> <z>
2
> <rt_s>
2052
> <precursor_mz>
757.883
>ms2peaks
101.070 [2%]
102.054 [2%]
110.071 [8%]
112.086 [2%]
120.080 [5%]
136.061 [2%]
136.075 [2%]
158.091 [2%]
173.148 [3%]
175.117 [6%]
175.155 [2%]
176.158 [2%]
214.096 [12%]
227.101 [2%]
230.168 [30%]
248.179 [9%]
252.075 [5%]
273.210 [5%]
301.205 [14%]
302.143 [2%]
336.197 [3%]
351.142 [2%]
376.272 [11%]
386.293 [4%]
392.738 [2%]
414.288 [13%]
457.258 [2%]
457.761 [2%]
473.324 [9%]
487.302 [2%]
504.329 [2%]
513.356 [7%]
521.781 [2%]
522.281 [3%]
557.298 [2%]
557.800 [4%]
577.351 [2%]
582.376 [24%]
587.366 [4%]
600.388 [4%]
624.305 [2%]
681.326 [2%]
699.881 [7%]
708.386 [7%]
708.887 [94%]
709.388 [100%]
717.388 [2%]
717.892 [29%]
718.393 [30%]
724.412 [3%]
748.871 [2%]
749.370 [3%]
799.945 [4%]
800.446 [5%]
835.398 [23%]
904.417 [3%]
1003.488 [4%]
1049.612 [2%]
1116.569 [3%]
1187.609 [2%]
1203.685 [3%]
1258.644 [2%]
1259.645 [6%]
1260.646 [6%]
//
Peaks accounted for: y1 (175.12) | y6 (624.31) | y7 (681.33) | y9 (835.40) | b1 (301.21) | b2 (414.29) | b3 (513.36) | y1-17 (158.09) | y3-17 (302.14) | y10-98 (904.42) | y11-98 (1003.49) | y12-98 (1116.57) | b4-98 (582.38) | a1 (273.21) | a2 (386.29) | precursor-98^2 (708.89) | precursor-18^2 (748.87) | R-17 immonium (112.09) | F immonium (120.08) | cleaved tag (230.17) | precursor-98^2 M+1 (709.39) | precursor-18^2 M+1 (749.37)
Top candidate: [+229.1629]-ALVS[+79.9663]PGGSFASGR [99%]
Modifications: a TMT 6/10/11-plex tag on the N-terminus and phosphorylation on S4 | Calculated mass: 1513.7493 Da | Intensity explained: 62% | Backbone bonds with an ion: 7 of 12 | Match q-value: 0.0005 | Precursor neutral mass: 1513.751 Da

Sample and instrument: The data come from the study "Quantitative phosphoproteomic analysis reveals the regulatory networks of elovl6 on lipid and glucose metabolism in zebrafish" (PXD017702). Sample origin: Danio rerio. Recorded for this sample: material: liver; extract: IMAC phosphopeptide enrichment; tmt mix: wild type and elovl6 knockout livers. Proteolysis: trypsin. MS/MS on Q Exactive Plus, fragmentation by HCD.